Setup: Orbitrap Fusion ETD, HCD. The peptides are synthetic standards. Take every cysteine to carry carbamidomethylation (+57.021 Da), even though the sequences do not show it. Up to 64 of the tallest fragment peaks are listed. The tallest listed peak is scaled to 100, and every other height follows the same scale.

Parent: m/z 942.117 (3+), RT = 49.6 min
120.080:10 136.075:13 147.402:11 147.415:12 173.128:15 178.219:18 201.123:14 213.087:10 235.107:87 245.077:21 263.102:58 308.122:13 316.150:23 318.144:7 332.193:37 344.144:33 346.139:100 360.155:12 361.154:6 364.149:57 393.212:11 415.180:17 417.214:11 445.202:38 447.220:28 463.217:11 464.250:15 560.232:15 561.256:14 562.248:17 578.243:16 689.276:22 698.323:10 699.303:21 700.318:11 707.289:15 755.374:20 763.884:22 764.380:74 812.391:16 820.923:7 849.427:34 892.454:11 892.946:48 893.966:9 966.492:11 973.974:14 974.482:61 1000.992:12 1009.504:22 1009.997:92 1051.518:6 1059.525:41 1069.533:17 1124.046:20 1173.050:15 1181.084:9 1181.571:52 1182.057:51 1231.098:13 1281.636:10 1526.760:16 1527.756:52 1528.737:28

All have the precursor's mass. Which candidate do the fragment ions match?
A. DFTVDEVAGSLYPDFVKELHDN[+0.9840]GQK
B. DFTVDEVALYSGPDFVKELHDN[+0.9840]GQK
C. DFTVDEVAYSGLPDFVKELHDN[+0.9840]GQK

C, that is, DFTVDEVAYSGLPDFVKELHDN[+0.9840]GQK. Compare the matched b and y ions: 20 for A, 20 for B and 23 for C.

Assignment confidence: very high, 98%
Assignments: 120.080 (imm. F); 136.075 (imm. Y); 173.128 (TV-28 internal); 201.123 (TV internal); 213.087 (PD internal); 235.107 (a2); 245.077 (DE internal); 263.102 (b2); 308.122 (YSG internal); 316.150 (TVD internal); 332.193 (y3); 344.144 (VDE internal); 346.139 (b3-18); 360.155 (PDF internal); 361.154 (PDF internal iso1); 364.149 (b3); 415.180 (DEVA internal); 445.202 (b4-18); 447.220 (y4); 463.217 (b4); 560.232 (b5-18); 562.248 (y5); 578.243 (b5); 689.276 (b6-18); 699.303 (y6); 707.289 (b6); 755.374 (y13-18(2+)); 764.380 (y13(2+)); 812.391 (y7); 820.923 (y14(2+)); 849.427 (y15(2+)); 892.946 (y16(2+)); 974.482 (y17(2+)); 1000.992 (y18-18(2+)); 1009.997 (y18(2+)); 1051.518 (y9-18); 1059.525 (y19(2+)); 1069.533 (y9); 1124.046 (y20(2+)); 1173.050 (y21-17(2+)); 1181.571 (y21(2+)); 1182.057 (y21(2+) iso1); 1231.098 (y22(2+)); 1281.636 (y23(2+)); 1527.756 (y13); 1528.737 (y13 iso1)